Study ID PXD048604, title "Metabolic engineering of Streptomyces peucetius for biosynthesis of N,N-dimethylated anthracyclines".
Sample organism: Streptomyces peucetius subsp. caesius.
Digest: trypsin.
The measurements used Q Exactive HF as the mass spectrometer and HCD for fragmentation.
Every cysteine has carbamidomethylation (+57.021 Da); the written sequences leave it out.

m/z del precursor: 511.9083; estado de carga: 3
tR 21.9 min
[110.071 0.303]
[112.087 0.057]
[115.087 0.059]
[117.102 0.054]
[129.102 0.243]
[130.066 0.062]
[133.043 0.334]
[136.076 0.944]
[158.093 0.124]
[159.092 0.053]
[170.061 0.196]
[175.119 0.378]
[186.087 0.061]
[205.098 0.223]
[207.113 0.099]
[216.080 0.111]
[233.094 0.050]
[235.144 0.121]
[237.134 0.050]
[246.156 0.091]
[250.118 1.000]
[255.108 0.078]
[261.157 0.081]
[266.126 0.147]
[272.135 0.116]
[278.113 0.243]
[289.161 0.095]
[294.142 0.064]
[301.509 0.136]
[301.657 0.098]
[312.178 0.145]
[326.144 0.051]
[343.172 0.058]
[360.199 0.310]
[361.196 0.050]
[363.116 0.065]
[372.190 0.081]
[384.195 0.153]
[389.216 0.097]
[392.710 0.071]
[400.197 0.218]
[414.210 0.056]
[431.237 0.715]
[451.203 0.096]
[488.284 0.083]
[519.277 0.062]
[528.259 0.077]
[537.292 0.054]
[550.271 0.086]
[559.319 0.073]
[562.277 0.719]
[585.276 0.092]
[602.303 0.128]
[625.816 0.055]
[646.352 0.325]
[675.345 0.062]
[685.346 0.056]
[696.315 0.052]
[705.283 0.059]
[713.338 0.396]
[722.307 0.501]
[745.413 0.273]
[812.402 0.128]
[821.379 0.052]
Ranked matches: {"YVHQGQVCMAANR": 0.99}
Mods: only the fixed ones
Formula: C63H100N22O19S2
Monoisotopic mass: 1532.6977 Da
Error: +3.5 ppm
Cleavages seen: 10 of 12
Protein: Aldehyde dehydrogenase family protein (OGH68_20345, A0ABY6I9A5)
Position in protein: 280-292
Species: Streptomyces peucetius
Neutral mass: 1532.703 Da
Annotated peaks: y1 = 175.119; y2 = 289.161; y3 = 360.199; y4 = 431.237; y5 = 562.277; y6 = 722.307; y7 = 821.379; b3 = 400.197; b4 = 528.259; b5 = 585.276; b6 = 713.338; b7 = 812.402; y1-17 = 158.093; y2-17 = 272.135; y3-17 = 343.172; y4-17 = 414.210; y6-17 = 705.283; b6-17 = 696.315; a2 = 235.144; a6 = 685.346; int QG = 186.087; int VH = 237.134; int HQ = 266.126; int CMA = 363.116; int HQGQ = 451.203; H immonium = 110.071; R-17 immonium = 112.087; C(cam) immonium = 133.043; Y immonium = 136.076